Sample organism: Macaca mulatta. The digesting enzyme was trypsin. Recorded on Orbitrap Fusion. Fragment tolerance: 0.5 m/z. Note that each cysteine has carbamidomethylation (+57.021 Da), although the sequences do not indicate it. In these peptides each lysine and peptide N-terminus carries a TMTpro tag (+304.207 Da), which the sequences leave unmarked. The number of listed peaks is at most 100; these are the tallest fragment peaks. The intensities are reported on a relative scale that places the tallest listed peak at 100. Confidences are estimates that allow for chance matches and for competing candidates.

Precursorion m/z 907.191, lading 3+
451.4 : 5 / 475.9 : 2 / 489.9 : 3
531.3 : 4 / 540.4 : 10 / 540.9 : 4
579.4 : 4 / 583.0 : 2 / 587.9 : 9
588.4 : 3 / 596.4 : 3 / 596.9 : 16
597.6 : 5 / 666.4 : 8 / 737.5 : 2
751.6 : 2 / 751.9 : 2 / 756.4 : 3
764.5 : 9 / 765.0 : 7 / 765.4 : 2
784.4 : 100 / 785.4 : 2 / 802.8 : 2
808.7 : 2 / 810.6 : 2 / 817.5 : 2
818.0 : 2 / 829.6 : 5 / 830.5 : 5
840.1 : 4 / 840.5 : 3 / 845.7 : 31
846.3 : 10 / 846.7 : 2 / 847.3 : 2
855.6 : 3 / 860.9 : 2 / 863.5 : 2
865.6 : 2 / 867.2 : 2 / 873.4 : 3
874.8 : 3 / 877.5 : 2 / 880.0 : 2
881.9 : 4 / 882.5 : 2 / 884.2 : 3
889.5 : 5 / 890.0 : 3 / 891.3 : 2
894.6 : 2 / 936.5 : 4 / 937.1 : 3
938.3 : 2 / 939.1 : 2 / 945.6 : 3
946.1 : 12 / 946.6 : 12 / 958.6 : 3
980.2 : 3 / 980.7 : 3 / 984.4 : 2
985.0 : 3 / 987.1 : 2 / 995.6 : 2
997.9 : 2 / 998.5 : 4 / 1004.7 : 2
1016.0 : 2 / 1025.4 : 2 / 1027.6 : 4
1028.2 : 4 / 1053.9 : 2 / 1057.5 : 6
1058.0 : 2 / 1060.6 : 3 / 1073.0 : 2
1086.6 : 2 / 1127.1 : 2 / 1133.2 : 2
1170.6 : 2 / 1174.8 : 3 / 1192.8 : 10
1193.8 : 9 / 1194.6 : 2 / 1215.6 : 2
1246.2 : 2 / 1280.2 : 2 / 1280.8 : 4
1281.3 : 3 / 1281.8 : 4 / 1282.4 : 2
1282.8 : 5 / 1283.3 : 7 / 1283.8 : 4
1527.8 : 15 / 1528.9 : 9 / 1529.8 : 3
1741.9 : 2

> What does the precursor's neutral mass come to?
2718.551 Da, the result of (m/z minus 1.00728) times 3.

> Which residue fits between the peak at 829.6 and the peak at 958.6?
Taking the difference yields 129.0, in agreement with glutamate (E), residue mass 129.0.

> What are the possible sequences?
KQITIPSQEQEYSQK (confidence 99%)

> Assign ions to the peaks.
451.4 → y1
579.4 → y2
666.4 → y3
829.6 → y4
958.6 → y5
1086.6 → y6
1215.6 → y7
1527.8 → y10
764.5 → y10^2
1741.9 → y12
865.6 → b2
489.9 → b3^2
540.4 → b4^2
1192.8 → b5
596.9 → b5^2
817.5 → b9^2
946.1 → b11^2
1027.6 → b12^2
1174.8 → b5-H2O
587.9 → b5-H2O^2
1193.8 → b5+i
1528.9 → y10+i

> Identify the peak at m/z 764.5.
m/z 764.5, ion y10^2, the last 10 residues (PSQEQEYSQK), charge 2+.